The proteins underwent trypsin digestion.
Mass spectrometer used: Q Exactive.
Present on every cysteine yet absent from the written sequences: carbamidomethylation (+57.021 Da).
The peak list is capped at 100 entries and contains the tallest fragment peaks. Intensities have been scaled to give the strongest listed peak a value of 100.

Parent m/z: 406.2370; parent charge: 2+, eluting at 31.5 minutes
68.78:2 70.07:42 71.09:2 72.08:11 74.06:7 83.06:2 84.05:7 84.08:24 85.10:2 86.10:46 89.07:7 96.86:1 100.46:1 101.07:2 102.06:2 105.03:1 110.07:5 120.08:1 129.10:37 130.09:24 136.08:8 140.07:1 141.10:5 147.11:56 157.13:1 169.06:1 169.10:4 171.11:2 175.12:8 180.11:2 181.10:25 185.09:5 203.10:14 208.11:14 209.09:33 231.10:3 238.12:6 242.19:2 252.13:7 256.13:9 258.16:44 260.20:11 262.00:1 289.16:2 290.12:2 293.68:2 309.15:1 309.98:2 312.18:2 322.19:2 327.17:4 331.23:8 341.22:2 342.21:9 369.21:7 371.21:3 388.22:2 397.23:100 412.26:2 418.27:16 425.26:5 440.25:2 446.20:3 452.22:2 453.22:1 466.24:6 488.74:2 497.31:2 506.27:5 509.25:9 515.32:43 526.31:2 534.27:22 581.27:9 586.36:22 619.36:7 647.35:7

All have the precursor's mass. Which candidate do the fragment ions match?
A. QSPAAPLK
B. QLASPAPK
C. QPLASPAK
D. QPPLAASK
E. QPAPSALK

(E)
Counting the matched b and y ions gives 3 for A, 3 for B, 4 for C, 4 for D and 9 for E.

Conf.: 99%
Explained peaks: [(70.07, "immonium P"), (84.05, "immonium Q-NH3"), (84.08, "immonium K-NH3"), (86.10, "immonium L/I"), (101.07, "a1"), (129.10, "y1-H2O"), (130.09, "y1-NH3"), (141.10, "internal PA-CO"), (147.11, "y1"), (169.10, "internal PA"), (185.09, "internal PS"), (208.11, "b2-H2O"), (209.09, "b2-NH3"), (238.12, "internal APS-H2O"), (242.19, "y2-H2O"), (256.13, "internal APS"), (258.16, "y5++"), (260.20, "y2"), (293.68, "y6++"), (327.17, "internal APSA"), (331.23, "y3"), (342.21, "y7++"), (369.21, "internal PSAL"), (397.23, "prec-H2O++"), (418.27, "y4"), (497.31, "y5-H2O"), (515.32, "y5"), (534.27, "b6-H2O"), (586.36, "y6"), (647.35, "b7-H2O")]